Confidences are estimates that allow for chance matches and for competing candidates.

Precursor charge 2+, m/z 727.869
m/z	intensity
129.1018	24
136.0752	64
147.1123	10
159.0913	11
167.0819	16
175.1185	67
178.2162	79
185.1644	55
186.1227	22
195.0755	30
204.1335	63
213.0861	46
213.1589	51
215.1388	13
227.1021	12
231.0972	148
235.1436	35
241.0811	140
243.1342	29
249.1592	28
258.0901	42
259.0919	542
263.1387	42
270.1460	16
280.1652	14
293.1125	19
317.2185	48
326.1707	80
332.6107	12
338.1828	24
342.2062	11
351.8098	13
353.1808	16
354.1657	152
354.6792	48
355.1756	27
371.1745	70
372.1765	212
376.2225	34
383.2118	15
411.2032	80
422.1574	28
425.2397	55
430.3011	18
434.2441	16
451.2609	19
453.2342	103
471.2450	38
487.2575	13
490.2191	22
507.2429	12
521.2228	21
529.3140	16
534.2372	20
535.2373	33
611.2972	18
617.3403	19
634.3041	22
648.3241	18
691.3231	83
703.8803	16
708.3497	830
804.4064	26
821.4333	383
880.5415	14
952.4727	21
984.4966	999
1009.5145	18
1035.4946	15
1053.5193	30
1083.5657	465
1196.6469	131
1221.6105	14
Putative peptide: EEIVYLPC[+57.0215]IYR, probability 99%
Modified residues: carbamidomethylation on C8
Elemental formula: C67H103N15O19S
Explained intensity: 82%
Source protein: Methanethiol oxidase (SELENBP1, Q13228)
Protein positions: 24-34
Precursor neutral mass: 1453.723 Da
Residues whose order the peaks leave open: C8-I9
Fragment ions: 136.0752 immonium Y, 175.1185 y(1), 185.1644 internal-IV-CO, 213.1589 internal-IV, 215.1388 internal-EI-CO, 231.0972 a(2), 235.1436 internal-VY-CO, 241.0811 b(2)-H2O, 243.1342 internal-EI, 258.0901 internal-PC[+57.0215], 259.0919 b(2), 263.1387 internal-VY, 338.1828 y(2), 354.1657 b(3)-H2O, 354.6792 y(5)²⁺, 371.1745 internal-LPC[+57.0215], 372.1765 b(3), 376.2225 internal-IVY, 434.2441 y(3)-NH3, 453.2342 b(4)-H2O, 471.2450 b(4), 534.2372 internal-YLPC[+57.0215], 611.2972 y(4), 634.3041 b(5), 691.3231 y(5)-NH3, 708.3497 y(5), 804.4064 y(6)-NH3, 821.4333 y(6), 984.4966 y(7), 1083.5657 y(8), 1196.6469 y(9)

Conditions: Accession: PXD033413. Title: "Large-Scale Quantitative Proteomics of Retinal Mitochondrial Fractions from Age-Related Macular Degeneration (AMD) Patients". Species of origin: Homo sapiens. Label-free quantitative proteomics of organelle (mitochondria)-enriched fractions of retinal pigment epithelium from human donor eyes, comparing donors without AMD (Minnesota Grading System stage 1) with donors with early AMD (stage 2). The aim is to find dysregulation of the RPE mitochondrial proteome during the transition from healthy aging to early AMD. The sample: material: retinal pigment epithelium, organelle-enriched fraction; clinical group: early AMD (Minnesota Grading System stage 2). Proteins were proteolysed with trypsin. Mass spectrometer: Orbitrap Fusion Lumos.